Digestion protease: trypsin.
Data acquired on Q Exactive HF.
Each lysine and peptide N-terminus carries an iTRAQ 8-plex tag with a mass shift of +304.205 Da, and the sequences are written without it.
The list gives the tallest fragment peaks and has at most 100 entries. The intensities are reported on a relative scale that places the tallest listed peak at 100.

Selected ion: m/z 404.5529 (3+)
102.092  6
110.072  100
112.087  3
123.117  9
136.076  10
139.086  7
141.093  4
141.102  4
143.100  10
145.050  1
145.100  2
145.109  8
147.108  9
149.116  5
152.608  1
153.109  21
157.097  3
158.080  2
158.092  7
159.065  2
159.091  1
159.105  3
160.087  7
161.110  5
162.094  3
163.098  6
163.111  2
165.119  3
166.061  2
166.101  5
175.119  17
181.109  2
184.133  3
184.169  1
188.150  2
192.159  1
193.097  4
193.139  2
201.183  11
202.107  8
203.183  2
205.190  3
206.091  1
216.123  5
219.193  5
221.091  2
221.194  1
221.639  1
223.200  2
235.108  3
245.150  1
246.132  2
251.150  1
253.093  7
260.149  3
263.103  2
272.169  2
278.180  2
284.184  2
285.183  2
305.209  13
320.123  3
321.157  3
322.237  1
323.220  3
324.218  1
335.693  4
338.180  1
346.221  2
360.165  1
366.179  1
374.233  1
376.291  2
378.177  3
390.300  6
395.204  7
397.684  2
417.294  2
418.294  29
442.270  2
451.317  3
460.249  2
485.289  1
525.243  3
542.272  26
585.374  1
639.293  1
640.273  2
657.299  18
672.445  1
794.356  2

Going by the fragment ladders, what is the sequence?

The precursor sits at m/z 404.5529 with charge 3+, so the neutral mass is 1210.637 Da.

y series read C-terminus first; origin at water plus a proton (19.018):
y1 175.119: +156.101 = R
y2 338.180: +163.061 = Y
y3 395.204: +57.024 = G
y4 542.272: +147.068 = F
y5 657.299: +115.027 = D
y6 794.356: +137.057 = H
Beyond the last y ion, up to the whole peptide (MH+): 417.29 = L/I with the terminal +304.21

Sequence matched: LHDFGYR (theoretical mass 1210.640 Da). The masses do not tell L from I, so that choice is not read from the ladders.

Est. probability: 0.99
Ion assignments:
110.072 → imm H
112.087 → imm R-NH3
136.076 → imm Y
158.092 → y1-NH3
175.119 → y1
193.097 → int GY-CO
221.091 → int GY
235.108 → int DF-CO
253.093 → int HD
263.103 → int DF
278.180 → b2^2
320.123 → int DFG
321.157 → y2-NH3
335.693 → b3^2
338.180 → y2
378.177 → y3-NH3
390.300 → a1
395.204 → y3
397.684 → y6^2
418.294 → b1
525.243 → y4-NH3
542.272 → y4
639.293 → y5-H2O
640.273 → y5-NH3
657.299 → y5
794.356 → y6